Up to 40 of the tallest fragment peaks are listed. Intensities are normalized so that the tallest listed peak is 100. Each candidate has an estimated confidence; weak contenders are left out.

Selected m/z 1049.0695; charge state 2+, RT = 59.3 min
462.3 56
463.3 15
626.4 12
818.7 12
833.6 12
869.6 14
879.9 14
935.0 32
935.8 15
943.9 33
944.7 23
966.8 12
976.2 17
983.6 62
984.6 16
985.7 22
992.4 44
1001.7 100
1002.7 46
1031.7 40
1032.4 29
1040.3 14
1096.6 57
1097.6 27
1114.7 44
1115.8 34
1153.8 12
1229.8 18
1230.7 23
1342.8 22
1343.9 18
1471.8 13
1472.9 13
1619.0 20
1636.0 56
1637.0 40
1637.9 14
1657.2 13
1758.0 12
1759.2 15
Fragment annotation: y4+ = 462.3; y7+ +SK[+57.0215]V = 833.6; y9+ +PA = 1001.7; y10+ +I = 1114.7; y11+ +D = 1229.8; y12+ +I = 1342.8; y13+ +E = 1471.8; y15+ +GK = 1657.2; y16+ +T = 1758.0; y17++ +Q = 943.9; y18++ +P = 992.4; b6+ = 626.4; b9+ +EID = 983.6; b10+ +I = 1096.6; b15+ = 1636.0; b15++ = 818.7; b18++ +PAF = 976.2; parent-H2O++ = 1040.3; y4+ isotope = 463.3; y9+ isotope = 1002.7; b10+ isotope = 1097.6; y10+ isotope = 1115.8; y12+ isotope = 1343.9; y13+ isotope = 1472.9; b15+ isotope = 1637.0; y16+ isotope = 1759.2
Best hit: NPQTGKEIDIPASK[+57.0215]VPAFK [0.70]
Neutral mass: 2096.124 Da

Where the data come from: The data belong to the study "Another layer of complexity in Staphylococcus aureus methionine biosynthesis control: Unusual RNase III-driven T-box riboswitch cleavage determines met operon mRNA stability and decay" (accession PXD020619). Sample origin: Staphylococcus aureus subsp. aureus str. Newman. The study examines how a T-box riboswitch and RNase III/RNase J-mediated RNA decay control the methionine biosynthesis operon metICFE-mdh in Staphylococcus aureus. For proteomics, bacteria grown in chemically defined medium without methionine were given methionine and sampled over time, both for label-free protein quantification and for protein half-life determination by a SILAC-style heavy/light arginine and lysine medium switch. Sample details: strain: Newman; material: cells; medium: chemically defined medium without methionine; treatment: methionine addition after methionine deprivation; dose: 10 mM methionine; time: 60 min after methionine addition; method: Orbitrap Elite, label-free. Digestion: trypsin. Fragment ions were generated by CID. Fragment m/z values are accurate only to about 0.5.